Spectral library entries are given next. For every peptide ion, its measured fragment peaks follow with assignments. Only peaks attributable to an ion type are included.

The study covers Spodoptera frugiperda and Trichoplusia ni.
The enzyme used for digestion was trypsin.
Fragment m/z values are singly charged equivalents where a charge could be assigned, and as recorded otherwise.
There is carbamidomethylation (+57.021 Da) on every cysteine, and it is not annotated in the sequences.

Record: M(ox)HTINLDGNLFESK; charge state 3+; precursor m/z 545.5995
120.081: 34 immonium F
129.102: 49 y1-H2O
130.087: 9 y1-NH3
147.113: 36 y1
234.146: 61 y2
285.102: 35 b2
499.242: 17 b4
510.255: 54 y4
613.270: 100 b5
623.334: 56 y5
777.379: 13 y7-NH3
794.394: 83 y7
892.419: 15 y8-NH3
909.432: 57 y8
Probability correct: 99%